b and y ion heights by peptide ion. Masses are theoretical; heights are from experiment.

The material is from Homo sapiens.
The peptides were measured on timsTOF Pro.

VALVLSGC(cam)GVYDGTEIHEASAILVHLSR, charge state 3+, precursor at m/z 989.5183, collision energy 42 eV
284.197 43 b3
383.265 100 b4
496.349 43 b5
512.294 35 y4
583.381 60 b6
640.403 32 b7
724.446 37 y6
787.936 94 y14++
800.433 48 b8
838.460 79 y15++
857.455 85 b9
1006.016 70 y18++
1066.637 35 y10
1084.061 58 y20++
1119.587 14 b11
1164.076 76 y21++
1192.587 50 y22++
1195.679 51 y11
1236.103 68 y23++
1292.645 96 y24++
1342.179 77 y25++

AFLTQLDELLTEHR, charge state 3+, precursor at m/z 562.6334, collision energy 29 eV
312.178 35 y2
332.197 30 b3
433.245 28 b4
441.220 30 y3
542.268 25 y4
655.352 57 y5
677.852 100 y11++
734.394 41 y12++
768.436 58 y6
789.414 19 b7
897.479 51 y7
1012.506 43 y8
1125.590 30 y9

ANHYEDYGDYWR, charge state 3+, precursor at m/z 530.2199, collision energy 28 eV
361.198 54 y2
365.643 58 b6++
486.210 40 b4
524.262 100 y3
615.252 27 b5
639.289 36 y4
696.310 59 y5
730.279 45 b6
859.373 27 y6
974.400 31 y7
1065.391 27 b9

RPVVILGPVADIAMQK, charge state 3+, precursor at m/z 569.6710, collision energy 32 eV
406.212 52 y3
452.298 94 b4
486.763 100 y9++
565.382 54 b5
678.466 68 b6
705.360 61 y6
735.488 75 b7
776.397 87 y7
972.518 69 y9

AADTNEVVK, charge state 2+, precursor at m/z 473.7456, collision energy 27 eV
588.335 61 y5
602.242 100 b6
689.383 92 y6
701.310 20 b7
804.410 43 y7
875.447 67 y8

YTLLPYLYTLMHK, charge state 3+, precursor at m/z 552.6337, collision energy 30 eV
378.202 43 b3
415.212 73 y3
491.286 8 b4
528.296 73 y4
583.307 58 y9++
588.339 38 b5
629.344 51 y5
639.849 63 y10++
751.403 32 b6
792.407 100 y6
905.491 61 y7
1068.555 60 y8
1165.607 22 y9

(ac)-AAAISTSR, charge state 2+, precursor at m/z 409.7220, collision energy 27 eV
256.129 41 b3
262.151 100 y2
363.199 66 y3
634.352 71 y6
705.389 95 y7

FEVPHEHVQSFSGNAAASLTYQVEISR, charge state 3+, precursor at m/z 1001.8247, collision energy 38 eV
262.151 65 y2
277.118 70 b2
375.235 64 y3
376.187 80 b3
498.261 91 y8++
504.278 63 y4
603.346 38 y5
669.317 59 b11++
731.405 59 y6
739.341 53 b6
790.407 54 y15++
798.365 67 b14++
833.884 76 b15++
869.403 66 b16++
894.468 56 y7
904.921 55 b17++
948.437 47 b18++
950.974 99 y18++
975.468 100 b8
995.516 38 y8
1004.979 62 b19++
1055.503 84 b20++
1103.527 72 b9
1108.600 65 y9
1133.067 61 y21++
1137.035 46 b21++
1195.632 59 y10
1201.064 94 b22++
1250.598 48 b23++
1266.669 52 y11
1315.120 17 b24++
1337.706 44 y12
1408.743 41 y13
1666.839 22 y16

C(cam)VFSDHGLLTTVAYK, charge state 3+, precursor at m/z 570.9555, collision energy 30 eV
381.213 48 y3
407.175 53 b3
458.703 38 b8++
551.816 52 y10++
581.329 24 y5
609.330 29 y11++
652.846 53 y12++
682.377 29 y6
726.380 100 y13++
775.914 49 y14++
795.461 29 y7
803.314 33 b7
908.545 16 y8
916.398 40 b8
965.567 21 y9
1130.530 22 b10

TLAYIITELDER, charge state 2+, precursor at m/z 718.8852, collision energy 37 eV
215.139 84 b2
286.176 83 b3
304.162 100 y2
419.188 35 y3
449.239 48 b4
532.273 52 y4
562.324 33 b5
661.315 75 y5
762.363 20 y6
875.447 95 y7
905.498 13 b8
988.531 30 y8
1151.594 83 y9
1222.631 32 y10

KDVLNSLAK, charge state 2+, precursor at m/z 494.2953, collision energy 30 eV
244.129 49 b2
331.234 60 y3
343.198 39 b3
418.266 45 y4
456.282 60 b4
532.309 6 y5
570.325 21 b5
645.393 39 y6
657.357 76 b6
744.461 100 y7
770.441 31 b7
841.478 75 b8
859.488 83 y8